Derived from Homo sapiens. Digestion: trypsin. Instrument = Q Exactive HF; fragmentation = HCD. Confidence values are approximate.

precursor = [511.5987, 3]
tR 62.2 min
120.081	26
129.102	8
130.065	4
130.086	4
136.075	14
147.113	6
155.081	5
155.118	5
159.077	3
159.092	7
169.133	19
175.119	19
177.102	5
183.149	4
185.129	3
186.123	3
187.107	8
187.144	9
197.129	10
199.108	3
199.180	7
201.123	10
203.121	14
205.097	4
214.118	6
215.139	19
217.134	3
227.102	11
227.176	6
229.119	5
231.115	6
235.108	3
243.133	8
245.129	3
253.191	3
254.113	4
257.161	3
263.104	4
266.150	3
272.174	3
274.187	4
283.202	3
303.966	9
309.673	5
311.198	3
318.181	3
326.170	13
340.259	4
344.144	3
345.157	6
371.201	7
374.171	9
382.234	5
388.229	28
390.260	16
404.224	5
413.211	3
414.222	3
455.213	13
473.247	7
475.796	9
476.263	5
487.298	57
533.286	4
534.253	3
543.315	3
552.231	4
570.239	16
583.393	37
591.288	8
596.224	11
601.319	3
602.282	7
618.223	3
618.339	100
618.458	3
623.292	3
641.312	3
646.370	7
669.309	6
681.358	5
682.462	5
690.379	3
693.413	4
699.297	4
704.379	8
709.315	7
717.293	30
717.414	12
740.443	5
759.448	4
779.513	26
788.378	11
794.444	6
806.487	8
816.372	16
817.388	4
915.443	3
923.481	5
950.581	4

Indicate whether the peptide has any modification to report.
No, nothing to report.

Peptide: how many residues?
Residue count: 13.

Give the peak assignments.
175.119 (y1 +R), 274.187 (y2 +V), 388.229 (y3 +N), 487.298 (y4 +V), 618.339 (y5 +M), 309.673 (y5²⁺), 717.414 (y6 +V), 245.129 (b2 +FP), 374.171 (b3 +E), 602.282 (b5 +VE), 816.372 (b7 +DV), 915.443 (b8 +V), 257.161 (y2-NH3), 371.201 (y3-NH3), 601.319 (y5-NH3), 699.297 (b6-H2O), 217.134 (a2), 788.378 (a7), 326.170 (int(PEV)), 344.144 (int(VED)), 345.157 (int(MVN)), 455.213 (int(PEVE)), 570.239 (int(PEVED)), 669.309 (int(PEVEDV)), 120.081 (Imm-F)

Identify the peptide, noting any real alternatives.
  FPEVEDVVMVNVR, secure, 99%

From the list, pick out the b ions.
b2, b3, b5, b7 and b8.